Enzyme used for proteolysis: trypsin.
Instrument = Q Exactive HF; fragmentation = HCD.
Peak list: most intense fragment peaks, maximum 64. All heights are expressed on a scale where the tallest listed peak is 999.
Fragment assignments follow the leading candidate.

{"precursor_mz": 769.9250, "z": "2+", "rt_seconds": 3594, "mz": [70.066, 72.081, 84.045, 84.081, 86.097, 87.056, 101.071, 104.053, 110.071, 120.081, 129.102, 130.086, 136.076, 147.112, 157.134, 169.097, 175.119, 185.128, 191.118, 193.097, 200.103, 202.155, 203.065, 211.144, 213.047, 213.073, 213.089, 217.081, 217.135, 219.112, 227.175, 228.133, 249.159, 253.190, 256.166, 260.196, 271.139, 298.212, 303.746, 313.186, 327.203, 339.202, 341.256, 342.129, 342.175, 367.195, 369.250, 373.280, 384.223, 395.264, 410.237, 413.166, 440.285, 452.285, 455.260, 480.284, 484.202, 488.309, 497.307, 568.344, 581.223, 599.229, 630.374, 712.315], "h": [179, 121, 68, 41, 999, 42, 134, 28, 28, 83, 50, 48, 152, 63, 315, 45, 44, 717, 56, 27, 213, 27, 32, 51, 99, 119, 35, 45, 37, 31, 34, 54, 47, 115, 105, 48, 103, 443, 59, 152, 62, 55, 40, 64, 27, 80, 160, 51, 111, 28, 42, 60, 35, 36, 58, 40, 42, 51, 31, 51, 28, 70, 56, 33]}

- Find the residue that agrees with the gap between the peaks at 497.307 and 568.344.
  Observed 71.037, residue mass 71.037, matched to alanine (A).

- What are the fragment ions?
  {"86.097": "imm L/I", "185.128": "b2", "298.212": "b3", "157.134": "a2", "200.103": "int AQ", "70.066": "imm P", "369.250": "b4", "313.186": "int LAQ", "101.071": "imm Q", "384.223": "int LAQA", "271.139": "int AQA", "599.229": "int PDEAAD", "84.045": "imm E-H2O", "342.129": "int PDE", "147.112": "y1", "413.166": "int APDE", "373.280": "y3", "488.309": "y4", "568.344": "b6", "129.102": "y1-H2O", "130.086": "y1-NH3", "260.196": "y2", "169.097": "int AP", "484.202": "int PDEAA", "84.081": "imm K-NH3", "480.284": "b5-NH3", "341.256": "a4", "227.175": "int LL", "497.307": "b5"}

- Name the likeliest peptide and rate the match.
  ALLAQAPDEAADLIK (0.99)

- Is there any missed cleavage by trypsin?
  The peptide contains none.